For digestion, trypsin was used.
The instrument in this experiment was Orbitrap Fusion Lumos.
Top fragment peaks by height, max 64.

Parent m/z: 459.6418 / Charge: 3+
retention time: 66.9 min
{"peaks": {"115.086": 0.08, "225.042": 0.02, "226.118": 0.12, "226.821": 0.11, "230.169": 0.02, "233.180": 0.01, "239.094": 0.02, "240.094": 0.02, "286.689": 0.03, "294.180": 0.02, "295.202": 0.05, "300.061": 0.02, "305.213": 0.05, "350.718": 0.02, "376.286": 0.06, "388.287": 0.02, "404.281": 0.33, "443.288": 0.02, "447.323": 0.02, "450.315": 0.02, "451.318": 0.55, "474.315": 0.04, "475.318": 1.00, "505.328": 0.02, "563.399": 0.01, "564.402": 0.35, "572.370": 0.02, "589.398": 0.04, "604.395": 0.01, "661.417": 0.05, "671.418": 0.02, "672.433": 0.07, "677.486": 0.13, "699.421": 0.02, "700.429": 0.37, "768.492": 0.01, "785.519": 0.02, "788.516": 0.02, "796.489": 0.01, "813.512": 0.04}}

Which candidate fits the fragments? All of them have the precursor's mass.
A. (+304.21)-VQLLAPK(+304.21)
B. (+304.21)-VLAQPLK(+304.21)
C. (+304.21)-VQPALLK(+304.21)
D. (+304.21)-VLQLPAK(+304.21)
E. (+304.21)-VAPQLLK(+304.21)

Option E.

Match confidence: secure, 99%
Labelled peaks: 451.318 [y(1)], 564.402 [y(2)], 677.486 [y(3)], 404.281 [b(1)], 475.318 [b(2)], 572.370 [b(3)], 700.429 [b(4)], 813.512 [b(5)], 788.516 [y(4)-17], 443.288 [y(5)-17^2], 796.489 [b(5)-17], 376.286 [a(1)], 447.323 [a(2)], 672.433 [a(4)], 785.519 [a(5)], 226.118 [PQ internal], 305.213 [whole tag]